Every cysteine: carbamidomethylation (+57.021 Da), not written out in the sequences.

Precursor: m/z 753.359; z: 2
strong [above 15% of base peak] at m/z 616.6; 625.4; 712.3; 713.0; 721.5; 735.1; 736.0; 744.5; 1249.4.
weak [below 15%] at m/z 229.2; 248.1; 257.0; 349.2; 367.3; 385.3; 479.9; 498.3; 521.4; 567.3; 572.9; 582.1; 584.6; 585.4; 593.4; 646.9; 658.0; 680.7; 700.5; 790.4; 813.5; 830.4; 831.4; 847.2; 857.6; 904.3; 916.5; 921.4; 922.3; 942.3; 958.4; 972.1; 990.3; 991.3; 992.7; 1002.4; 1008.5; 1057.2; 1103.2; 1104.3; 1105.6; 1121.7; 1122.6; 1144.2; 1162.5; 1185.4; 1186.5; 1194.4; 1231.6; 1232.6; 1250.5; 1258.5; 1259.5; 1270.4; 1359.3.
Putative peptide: LE(me)SGM(ox)QNMSIHTK (0.90)
Elemental formula: C61H104N18O22S2
Explained intensity: 53%
Source protein: Keratin, type II cytoskeletal 8 (KRT8, P05787)
Organism: Homo sapiens
Order taken from the database: L1-E2, T12-K13
Assignments: y2 = 248.1; y3 = 385.3; y4 = 498.3; y5 = 585.4; y7 = 830.4; y8 = 958.4; y8^2 = 479.9; y9 = 1105.6; y10 = 1162.5; y10^2 = 582.1; y11 = 1249.4; y11^2 = 625.4; b7 = 790.4; b8 = 921.4; b9 = 1008.5; b10 = 1121.7; b11 = 1258.5; y3-18 = 367.3; y5-18 = 567.3; y7-17 = 813.5; y11-18 = 1231.6; y11-18^2 = 616.6; b8-17 = 904.3; b9-18 = 990.3; a2 = 229.2; precursor-18^2 = 744.5; y7 M+1 = 831.4; b10 M+1 = 1122.6; y11 M+1 = 1250.5; b11 M+1 = 1259.5

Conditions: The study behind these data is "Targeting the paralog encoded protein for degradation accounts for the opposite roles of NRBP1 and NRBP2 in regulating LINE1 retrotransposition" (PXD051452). Origin (species): Homo sapiens. Sample details: strain: MCF-7; material: cells; extract: immunoprecipitate, in-gel trypsin digest. Protein cleavage by trypsin. Expect fragment mass errors of up to 0.5 m/z.